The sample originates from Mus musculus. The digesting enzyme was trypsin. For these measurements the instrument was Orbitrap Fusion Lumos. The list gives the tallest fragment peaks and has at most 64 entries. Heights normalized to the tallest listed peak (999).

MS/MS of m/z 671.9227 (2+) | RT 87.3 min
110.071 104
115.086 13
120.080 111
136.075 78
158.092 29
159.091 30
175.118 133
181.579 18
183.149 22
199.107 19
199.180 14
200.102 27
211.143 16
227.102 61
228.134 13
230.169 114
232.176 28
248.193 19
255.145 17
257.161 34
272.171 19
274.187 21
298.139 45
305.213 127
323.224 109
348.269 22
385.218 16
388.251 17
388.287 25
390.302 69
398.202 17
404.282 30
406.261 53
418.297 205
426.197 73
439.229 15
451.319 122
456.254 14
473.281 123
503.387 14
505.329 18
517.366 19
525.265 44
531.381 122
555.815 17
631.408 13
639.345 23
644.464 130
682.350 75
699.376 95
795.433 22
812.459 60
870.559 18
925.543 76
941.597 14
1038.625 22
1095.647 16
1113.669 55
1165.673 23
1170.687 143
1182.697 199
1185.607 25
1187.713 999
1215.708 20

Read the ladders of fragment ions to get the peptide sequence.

Precursor (2+) at m/z 671.9227: neutral mass 1341.831 Da.

The y-ion series, read from the C-terminus, with a start of 19.018 (water plus a proton):
y1 175.118: +156.100 = R
y2 274.187: +99.069 = V
y4 473.281: +199.094 = tentatively A + Q, order unknown
y6 699.376: +226.095 = tentatively E + P, order unknown
y7 812.459: +113.083 = L/I
y8 925.543: +113.084 = L/I
Taking the last y ion from MH+ leaves 417.30 = L/I with the terminal +304.21

From the N-terminus, the b series, with one proton (1.007) as its origin:
b1 418.297: +417.290 = L/I with the terminal +304.21
b2 531.381: +113.084 = L/I
b3 644.464: +113.083 = L/I
b5 870.559: +226.095 = tentatively E + P, order unknown
b6 941.597: +71.038 = A
The gap from the last b ion to the whole peptide (MH+, less water) is 383.23, which corresponds to an unresolved gap

Across the two ladders, b 941.597 to the complement of y 274.187: 128.06 = Q

Result: (+304.21)-LLL[gap 226.095]AQVR, incomplete where a mass is shown. Read L as L or I.

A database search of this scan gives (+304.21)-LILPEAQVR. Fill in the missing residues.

226.095 Da is PE, whose residues add up to 226.095.
Its calculated mass is 1341.830 Da, and the precursor gives 1341.831.

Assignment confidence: 99%
Fragment assignments: [(158.09, "y_1-NH3"), (175.12, "y_1"), (257.16, "y_2-NH3"), (274.19, "y_2"), (298.14, "internal-PEA"), (305.21, "whole tag"), (385.22, "y_3-NH3"), (390.30, "a_1"), (418.30, "b_1"), (426.20, "internal-PEAQ"), (456.25, "y_4-NH3"), (473.28, "y_4"), (503.39, "a_2"), (525.27, "internal-PEAQV"), (531.38, "b_2"), (644.46, "b_3"), (682.35, "y_6-NH3"), (699.38, "y_6"), (795.43, "y_7-NH3"), (812.46, "y_7"), (870.56, "b_5"), (925.54, "y_8"), (941.60, "b_6")]